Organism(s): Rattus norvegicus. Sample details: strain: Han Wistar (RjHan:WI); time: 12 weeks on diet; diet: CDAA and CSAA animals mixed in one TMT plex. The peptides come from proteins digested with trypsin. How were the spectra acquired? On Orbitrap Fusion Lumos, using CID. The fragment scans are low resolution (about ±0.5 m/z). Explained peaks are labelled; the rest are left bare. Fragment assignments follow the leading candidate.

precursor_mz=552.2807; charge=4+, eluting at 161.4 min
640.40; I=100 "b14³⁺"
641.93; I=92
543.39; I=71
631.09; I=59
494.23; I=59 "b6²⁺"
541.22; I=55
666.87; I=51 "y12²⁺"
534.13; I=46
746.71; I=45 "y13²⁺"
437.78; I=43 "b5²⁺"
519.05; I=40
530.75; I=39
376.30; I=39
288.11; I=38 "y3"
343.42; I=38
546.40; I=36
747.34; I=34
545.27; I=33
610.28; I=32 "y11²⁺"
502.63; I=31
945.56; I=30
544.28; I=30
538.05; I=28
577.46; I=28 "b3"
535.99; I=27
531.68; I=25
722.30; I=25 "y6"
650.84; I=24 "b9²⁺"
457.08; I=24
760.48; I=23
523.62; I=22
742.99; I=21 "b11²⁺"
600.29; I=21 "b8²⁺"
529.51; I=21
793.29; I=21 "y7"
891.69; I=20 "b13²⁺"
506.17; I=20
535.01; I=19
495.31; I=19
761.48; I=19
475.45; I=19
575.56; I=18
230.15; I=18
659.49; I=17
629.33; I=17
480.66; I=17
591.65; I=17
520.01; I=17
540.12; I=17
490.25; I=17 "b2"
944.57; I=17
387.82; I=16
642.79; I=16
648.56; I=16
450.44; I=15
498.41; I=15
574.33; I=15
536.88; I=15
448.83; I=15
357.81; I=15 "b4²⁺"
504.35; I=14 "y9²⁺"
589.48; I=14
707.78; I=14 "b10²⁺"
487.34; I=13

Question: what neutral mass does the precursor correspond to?
By the relation M = (m/z − 1.00728) × 4, M is 2205.094 Da.

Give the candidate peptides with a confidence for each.
(tmt)-FLSHC(cam)LLVTLAC(cam)HHPGD
ID confidence: 0.99

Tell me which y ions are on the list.
y3, y6, y7, y9, y11, y12 and y13.